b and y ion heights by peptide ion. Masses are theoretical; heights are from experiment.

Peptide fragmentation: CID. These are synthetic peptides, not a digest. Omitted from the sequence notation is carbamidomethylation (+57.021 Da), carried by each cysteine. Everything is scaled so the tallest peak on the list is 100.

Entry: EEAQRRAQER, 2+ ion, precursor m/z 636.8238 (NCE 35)
304.162 39 y2
330.130 1 b3
385.699 3 b6++
408.233 3 y6++
421.217 2 b7++
432.220 26 y3
458.188 1 b4
472.263 6 y7++
485.247 21 b8++
503.257 100 y4
507.781 4 y8++
549.768 4 b9++
572.302 9 y9++
614.289 6 b5
770.390 90 b6
815.459 4 y6
841.427 34 b7
969.486 45 b8
1014.555 2 y8
1143.598 13 y9

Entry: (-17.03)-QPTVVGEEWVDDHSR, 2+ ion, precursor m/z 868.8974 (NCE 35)
262.151 3 y2
310.140 9 b3
399.210 17 y3
409.208 33 b4
457.709 1 y7++
508.277 26 b5
514.237 19 y4
522.231 3 y8++
565.298 9 b6
586.752 4 y9++
615.263 9 y10++
629.264 37 y5
664.797 18 y11++
694.341 13 b7
714.331 11 y12++
728.332 28 y6
738.326 5 b13++
764.855 6 y13++
781.842 4 b14++
813.381 7 y14++
823.383 10 b8
914.411 33 y7
1009.463 10 b9
1043.454 30 y8
1108.531 5 b10
1172.497 11 y9
1229.518 100 y10
1328.587 23 y11
1338.585 1 b12
1475.644 10 b13
1562.676 7 b14

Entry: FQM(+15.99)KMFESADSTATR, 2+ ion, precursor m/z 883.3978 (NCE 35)
276.167 17 y2
423.170 14 b3
535.283 66 y5
551.265 10 b4
650.310 17 y6
672.317 10 y12++
682.305 24 b5
721.348 21 y7
745.834 59 y13++
808.380 86 y8
809.864 24 y14++
829.374 28 b6
937.422 48 y9
958.416 24 b7
1045.448 7 b8
1084.491 100 y10
1116.485 7 b9
1215.531 90 y11
1231.512 31 b10
1343.626 21 y12
1490.661 14 y13

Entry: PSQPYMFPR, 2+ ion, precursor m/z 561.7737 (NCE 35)
175.119 2 y1
185.092 3 b2
272.172 8 y2
313.151 17 b3
357.176 2 y5++
405.702 3 y6++
410.203 3 b4
419.240 14 y3
469.731 8 y7++
513.247 3 y8++
550.281 9 y4
704.307 5 b6
713.344 5 y5
810.397 100 y6
851.376 4 b7
938.455 11 y7
948.428 2 b8
1025.487 6 y8

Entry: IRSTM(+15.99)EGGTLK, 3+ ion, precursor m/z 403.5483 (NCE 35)
147.113 7 y1
229.640 5 b4++
260.197 4 y2
270.192 9 b2
303.157 61 b5++
357.224 2 b3
361.245 5 y3
367.679 75 b6++
376.186 58 y7++
396.189 16 b7++
418.266 26 y4
424.700 7 b8++
426.710 2 y8++
458.272 28 b4
470.226 9 y9++
475.287 91 y5
531.766 9 b10++
548.277 23 y10++
604.330 100 y6
605.308 39 b5
734.350 2 b6

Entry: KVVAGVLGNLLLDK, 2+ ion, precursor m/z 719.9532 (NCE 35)
228.171 6 b2
262.140 13 y2
327.239 18 b3
375.224 23 y3
398.276 22 b4
419.761 1 b9++
455.298 11 b5
476.303 2 b10++
488.308 18 y4
492.808 2 y9++
521.319 1 y10++
532.845 2 b11++
554.366 47 b6
556.837 2 y11++
589.387 2 b12++
601.392 14 y5
606.372 5 y12++
646.900 2 b13++
655.906 5 y13++
667.450 54 b7
772.456 100 y7
838.515 17 b9
885.540 96 y8
951.599 16 b10
984.609 21 y9
1041.630 95 y10
1064.683 26 b11
1112.667 79 y11
1177.767 22 b12
1211.736 85 y12
1292.794 21 b13
1310.804 30 y13

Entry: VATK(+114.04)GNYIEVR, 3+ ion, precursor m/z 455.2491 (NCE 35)
171.113 7 b2
175.119 1 y1
257.653 1 b4++
258.661 11 y4++
272.160 4 b3
274.187 10 y2
340.192 11 y5++
343.185 2 b6++
397.214 2 y6++
403.230 68 y3
424.717 11 b7++
425.725 3 y7++
481.259 5 b8++
514.298 2 b4
516.314 38 y4
545.780 2 b9++
546.793 6 y8++
597.317 100 y9++
632.836 9 y10++
679.377 6 y5
685.363 3 b6
848.426 5 b7
850.442 2 y7

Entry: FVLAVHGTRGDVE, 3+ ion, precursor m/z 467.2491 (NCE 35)
247.129 7 y2
520.760 3 y10++
577.302 100 y11++
626.836 5 y12++

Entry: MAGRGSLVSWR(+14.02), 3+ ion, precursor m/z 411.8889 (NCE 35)
189.135 2 y1
203.085 8 b2
231.627 5 y3++
281.161 8 y4++
337.176 10 b7++
375.214 9 y2
381.219 2 y6++
386.710 23 b8++
416.207 1 b4
430.226 2 b9++
462.246 59 y3
473.229 1 b5
487.780 2 y8++
516.291 85 y9++
523.266 2 b10++
551.809 100 y10++
560.261 9 b6
561.314 19 y4
673.345 15 b7
674.398 6 y5
772.413 3 b8

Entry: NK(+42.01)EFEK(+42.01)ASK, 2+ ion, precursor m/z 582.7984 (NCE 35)
234.145 8 y2
285.156 46 b2
305.182 10 y3
414.198 19 b3
475.287 14 y4
525.777 23 y8++
561.267 6 b4
604.330 17 y5
690.309 5 b5
751.398 47 y6
860.415 5 b6
880.441 100 y7
931.452 7 b7
1018.484 5 b8